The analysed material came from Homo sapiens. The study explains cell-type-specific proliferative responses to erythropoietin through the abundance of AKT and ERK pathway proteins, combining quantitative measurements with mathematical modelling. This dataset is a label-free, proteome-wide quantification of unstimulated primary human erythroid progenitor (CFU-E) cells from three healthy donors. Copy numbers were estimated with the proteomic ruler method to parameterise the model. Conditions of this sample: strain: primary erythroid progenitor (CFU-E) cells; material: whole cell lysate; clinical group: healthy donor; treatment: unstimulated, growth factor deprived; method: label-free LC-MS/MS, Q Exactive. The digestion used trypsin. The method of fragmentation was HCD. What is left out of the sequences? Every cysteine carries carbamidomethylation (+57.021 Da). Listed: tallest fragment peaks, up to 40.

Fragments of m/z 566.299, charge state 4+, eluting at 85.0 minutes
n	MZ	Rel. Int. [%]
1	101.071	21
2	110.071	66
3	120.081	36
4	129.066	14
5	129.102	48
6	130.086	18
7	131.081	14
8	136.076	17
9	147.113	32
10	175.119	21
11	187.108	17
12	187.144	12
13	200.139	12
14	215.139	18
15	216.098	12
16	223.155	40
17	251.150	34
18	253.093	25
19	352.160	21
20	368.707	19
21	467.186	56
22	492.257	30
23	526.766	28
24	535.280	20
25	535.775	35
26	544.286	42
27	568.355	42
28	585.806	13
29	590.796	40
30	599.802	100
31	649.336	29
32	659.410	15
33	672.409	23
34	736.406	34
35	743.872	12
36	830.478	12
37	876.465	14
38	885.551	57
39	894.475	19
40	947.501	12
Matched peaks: y1 147.11, y6 736.41, y6²⁺ 368.71, y8 894.48, b8²⁺ 492.26, b9²⁺ 535.78, b10²⁺ 599.80, b11²⁺ 649.34, y1-H2O 129.10, y1-NH3 130.09, y6-CH4SO 672.41, y8-CH4SO 830.48, y8-H2O 876.47, y9-H2O 947.50, b9-H2O²⁺ 526.77, b10-H2O²⁺ 590.80, int(AG) 129.07, int(SQ) 216.10, Q immonium 101.07, H immonium 110.07, F immonium 120.08
What it could be:
1) KRGHVFEESQVAGTPM[+15.9949]FVVK	90%
Modifications: oxidation on M16
Theoretical neutral mass: 2261.1627 Da
Matched intensity: 57%
From protein: Elongation factor 2 (EEF2, P13639)
Location: 766-785
Species: Homo sapiens
Order not fixed by the main ion series: K1-E8, G13-T14, P15-V19